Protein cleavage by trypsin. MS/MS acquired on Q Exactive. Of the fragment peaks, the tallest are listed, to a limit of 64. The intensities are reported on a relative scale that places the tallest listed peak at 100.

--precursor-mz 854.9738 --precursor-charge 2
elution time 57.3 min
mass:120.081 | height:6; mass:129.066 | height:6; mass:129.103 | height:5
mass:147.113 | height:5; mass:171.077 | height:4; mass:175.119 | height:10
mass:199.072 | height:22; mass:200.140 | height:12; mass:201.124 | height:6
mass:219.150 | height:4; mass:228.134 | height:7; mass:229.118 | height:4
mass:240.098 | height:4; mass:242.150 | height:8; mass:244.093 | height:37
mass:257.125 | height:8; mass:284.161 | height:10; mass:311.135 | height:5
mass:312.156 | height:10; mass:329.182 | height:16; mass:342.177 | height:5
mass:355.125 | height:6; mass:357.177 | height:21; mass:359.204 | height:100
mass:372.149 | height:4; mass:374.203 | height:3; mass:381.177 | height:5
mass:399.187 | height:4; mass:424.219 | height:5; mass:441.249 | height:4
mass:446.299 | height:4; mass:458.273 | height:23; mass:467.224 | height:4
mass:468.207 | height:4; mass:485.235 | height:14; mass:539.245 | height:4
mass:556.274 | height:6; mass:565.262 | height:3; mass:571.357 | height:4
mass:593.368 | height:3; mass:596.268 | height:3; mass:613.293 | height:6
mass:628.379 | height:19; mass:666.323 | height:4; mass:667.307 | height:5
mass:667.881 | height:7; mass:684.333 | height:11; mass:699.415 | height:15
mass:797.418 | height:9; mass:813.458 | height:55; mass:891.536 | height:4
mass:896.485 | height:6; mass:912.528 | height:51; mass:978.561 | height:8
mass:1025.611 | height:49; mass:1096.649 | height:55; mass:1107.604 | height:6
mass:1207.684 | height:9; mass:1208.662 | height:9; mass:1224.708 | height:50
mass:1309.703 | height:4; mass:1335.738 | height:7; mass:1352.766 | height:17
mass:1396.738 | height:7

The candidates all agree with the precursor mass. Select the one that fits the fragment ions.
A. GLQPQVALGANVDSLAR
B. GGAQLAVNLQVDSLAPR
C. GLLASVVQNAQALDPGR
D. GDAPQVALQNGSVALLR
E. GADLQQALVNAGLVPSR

Answer: E (GADLQQALVNAGLVPSR). b and y ions matched in the spectrum: 1 for A, 1 for B, 2 for C, 3 for D and 20 for E.

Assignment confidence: 99%
Fragment ions: 129.066 (b2), 175.119 (y1), 201.124 (int DL-CO), 229.118 (int DL), 242.150 (int LQ), 244.093 (b3), 257.125 (int QQ), 284.161 (int VPS), 329.182 (a4), 342.177 (y3-NH3), 357.177 (b4), 359.204 (y3), 441.249 (y4-NH3), 458.273 (y4), 467.224 (b5-H2O), 468.207 (b5-NH3), 485.235 (b5), 571.357 (y5), 596.268 (b6-NH3), 613.293 (b6), 628.379 (y6), 666.323 (b7-H2O), 667.307 (b7-NH3), 667.881 (y13-H2O++), 684.333 (b7), 699.415 (y7), 797.418 (b8), 813.458 (y8), 896.485 (b9), 912.528 (y9), 1025.611 (y10), 1096.649 (y11), 1207.684 (y12-NH3), 1224.708 (y12), 1335.738 (y13-NH3), 1352.766 (y13)